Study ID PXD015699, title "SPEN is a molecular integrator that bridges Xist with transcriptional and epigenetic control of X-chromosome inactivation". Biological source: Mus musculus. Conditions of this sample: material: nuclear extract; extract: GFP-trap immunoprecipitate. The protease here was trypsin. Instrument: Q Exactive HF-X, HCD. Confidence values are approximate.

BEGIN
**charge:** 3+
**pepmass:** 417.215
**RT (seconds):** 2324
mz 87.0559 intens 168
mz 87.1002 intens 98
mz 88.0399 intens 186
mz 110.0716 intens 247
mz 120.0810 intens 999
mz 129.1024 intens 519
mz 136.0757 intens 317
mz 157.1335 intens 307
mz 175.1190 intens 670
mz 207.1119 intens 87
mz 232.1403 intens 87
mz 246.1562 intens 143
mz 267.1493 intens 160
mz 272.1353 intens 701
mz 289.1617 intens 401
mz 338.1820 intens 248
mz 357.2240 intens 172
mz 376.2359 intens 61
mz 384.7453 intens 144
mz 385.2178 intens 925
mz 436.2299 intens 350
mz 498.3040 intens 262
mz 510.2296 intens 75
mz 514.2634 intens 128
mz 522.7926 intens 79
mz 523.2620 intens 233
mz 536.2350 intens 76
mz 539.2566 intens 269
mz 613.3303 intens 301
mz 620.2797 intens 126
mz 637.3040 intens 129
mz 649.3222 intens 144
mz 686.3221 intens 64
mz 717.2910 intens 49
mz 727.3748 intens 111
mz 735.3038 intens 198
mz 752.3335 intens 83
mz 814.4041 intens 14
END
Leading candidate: RDLIDNSFNR
ID confidence: 99%
Mods: none
Calculated mass: 1248.6211 Da
Bond coverage: 8 of 9
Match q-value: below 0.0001
Species: Mus musculus
Observed mass: 1248.623 Da
Peak identities: imm F 120.0810 | b3 385.2178 | b2 272.1353 | y1 175.1190 | y2 289.1617 | y3 436.2299 | b5 613.3303 | b4 498.3040 | y4 523.2620 | y6-NH3 735.3038 | imm D 88.0399 | a3 357.2240 | imm N 87.0559 | y5 637.3040 | y5-NH3 620.2797 | b6 727.3748 | y6 752.3335 | b7 814.4041